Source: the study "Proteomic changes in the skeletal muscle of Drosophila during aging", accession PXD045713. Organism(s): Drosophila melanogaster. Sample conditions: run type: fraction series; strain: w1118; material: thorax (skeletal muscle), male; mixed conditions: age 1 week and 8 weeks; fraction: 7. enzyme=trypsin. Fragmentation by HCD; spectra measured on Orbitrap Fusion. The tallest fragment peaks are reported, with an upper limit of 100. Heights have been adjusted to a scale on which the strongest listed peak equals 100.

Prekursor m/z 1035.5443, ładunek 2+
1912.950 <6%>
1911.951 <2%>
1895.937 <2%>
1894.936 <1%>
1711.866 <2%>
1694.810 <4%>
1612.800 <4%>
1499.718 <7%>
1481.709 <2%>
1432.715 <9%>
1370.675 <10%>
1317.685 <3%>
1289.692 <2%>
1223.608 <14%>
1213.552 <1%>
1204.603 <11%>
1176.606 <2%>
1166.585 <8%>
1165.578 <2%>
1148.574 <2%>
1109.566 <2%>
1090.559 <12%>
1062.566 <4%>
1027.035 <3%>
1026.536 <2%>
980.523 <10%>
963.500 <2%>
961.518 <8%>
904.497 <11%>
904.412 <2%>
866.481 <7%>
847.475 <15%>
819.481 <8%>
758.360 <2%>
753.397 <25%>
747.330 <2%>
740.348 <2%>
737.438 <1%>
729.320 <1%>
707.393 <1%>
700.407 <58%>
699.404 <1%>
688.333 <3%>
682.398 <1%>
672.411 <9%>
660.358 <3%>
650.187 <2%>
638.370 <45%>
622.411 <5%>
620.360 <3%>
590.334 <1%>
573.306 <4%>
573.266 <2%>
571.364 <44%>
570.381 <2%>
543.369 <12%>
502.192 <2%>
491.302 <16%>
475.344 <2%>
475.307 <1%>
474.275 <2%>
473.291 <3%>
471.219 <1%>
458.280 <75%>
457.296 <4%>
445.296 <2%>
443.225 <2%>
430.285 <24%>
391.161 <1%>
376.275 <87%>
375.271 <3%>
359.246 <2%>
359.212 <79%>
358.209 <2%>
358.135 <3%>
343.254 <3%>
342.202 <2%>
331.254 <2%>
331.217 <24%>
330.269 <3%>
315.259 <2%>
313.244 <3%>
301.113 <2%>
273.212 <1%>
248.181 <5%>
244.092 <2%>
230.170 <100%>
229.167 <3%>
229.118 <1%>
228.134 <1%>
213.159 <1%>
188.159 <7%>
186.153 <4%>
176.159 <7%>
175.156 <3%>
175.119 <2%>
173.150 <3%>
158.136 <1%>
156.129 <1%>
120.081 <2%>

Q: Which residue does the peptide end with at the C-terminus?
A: That is lysine (K).

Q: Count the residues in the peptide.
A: Number of residues: 14.

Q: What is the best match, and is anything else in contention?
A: [+229.1629]-EVIEFGGENIDFDK[+229.1629], probability 0.99

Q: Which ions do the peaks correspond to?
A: 120.08 immonium F | 213.16 int. VI | 228.13 int. NI | 229.12 int. ID | 230.17 whole tag | 244.09 int. EN | 301.11 int. GEN | 331.22 a1 | 342.20 int. VIE | 358.14 int. GGEN | 359.21 b1 | 359.25 y1-17 | 376.28 y1 | 391.16 int. EFGG | 430.29 a2 | 458.28 b2 | 473.29 y2-18 | 474.28 y2-17 | 491.30 y2 | 543.37 a3 | 571.36 b3 | 620.36 y3-18 | 638.37 y3 | 672.41 a4 | 682.40 b4-18 | 700.41 b4 | 753.40 y4 | 819.48 a5 | 847.48 b5 | 866.48 y5 | 904.50 b6 | 961.52 b7 | 963.50 y6-17 | 980.52 y6 | 1026.54 precursor-18(2+) | 1027.04 precursor-17(2+) | 1062.57 a8 | 1090.56 b8 | 1109.57 y7 | 1148.57 y8-18 | 1166.59 y8 | 1176.61 a9 | 1204.60 b9 | 1223.61 y9 | 1289.69 a10 | 1317.69 b10 | 1370.68 y10 | 1432.72 b11 | 1481.71 y11-18 | 1499.72 y11 | 1612.80 y12 | 1694.81 b13 | 1711.87 y13

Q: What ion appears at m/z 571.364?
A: You are looking at b3 at m/z 571.364, which corresponds to the first 3 residues (EVI), charge 1+.